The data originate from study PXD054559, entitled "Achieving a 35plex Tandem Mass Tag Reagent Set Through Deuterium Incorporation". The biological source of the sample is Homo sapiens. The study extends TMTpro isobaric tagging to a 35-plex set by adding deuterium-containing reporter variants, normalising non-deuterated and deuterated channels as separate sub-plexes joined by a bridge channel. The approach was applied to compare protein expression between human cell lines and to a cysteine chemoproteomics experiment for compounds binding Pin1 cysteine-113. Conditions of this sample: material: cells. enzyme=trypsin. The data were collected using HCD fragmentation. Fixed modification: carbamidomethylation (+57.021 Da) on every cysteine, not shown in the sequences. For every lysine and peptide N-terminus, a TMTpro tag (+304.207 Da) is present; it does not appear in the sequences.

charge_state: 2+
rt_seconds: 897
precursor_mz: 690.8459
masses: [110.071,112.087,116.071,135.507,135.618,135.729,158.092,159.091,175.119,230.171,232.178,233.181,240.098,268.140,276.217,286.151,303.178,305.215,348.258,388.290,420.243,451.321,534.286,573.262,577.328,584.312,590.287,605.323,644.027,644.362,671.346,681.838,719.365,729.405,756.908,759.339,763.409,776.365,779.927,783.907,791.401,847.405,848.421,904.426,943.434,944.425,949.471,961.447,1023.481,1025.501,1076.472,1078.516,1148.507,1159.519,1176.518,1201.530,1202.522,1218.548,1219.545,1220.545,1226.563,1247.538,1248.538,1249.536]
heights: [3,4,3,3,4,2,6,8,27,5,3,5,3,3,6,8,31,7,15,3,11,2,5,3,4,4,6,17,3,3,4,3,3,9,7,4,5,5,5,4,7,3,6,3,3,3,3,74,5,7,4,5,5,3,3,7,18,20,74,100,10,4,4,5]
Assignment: DGGAWGTEQR
Conf.: confident
Runners-up: none
Elemental formula: C52[13C]7H90N16[15N]2O20
Calculated mass: 1379.6754 Da
Error: +1.3 ppm
Explained intensity: 41%
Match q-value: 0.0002
From protein: Galectin-1 (LGALS1, P09382)
Neutral mass: 1379.677 Da
Residues the ladder does not order: none
Ions assigned: immonium R-NH3 112.09, y1-NH3 158.09, immonium W 159.09, y1 175.12, y2-NH3 286.15, y2 303.18, intact tag 305.22, b1 420.24, b3 534.29, y5-NH3 573.26, a4 577.33, y5 590.29, b4 605.32, p-H2O++ 681.84, y6-NH3 759.34, a5 763.41, y6 776.37, b5 791.40, y7 847.41, b6 848.42, y8 904.43, y9-H2O 943.43, y9-NH3 944.43, b7 949.47, y9 961.45, b8 1078.52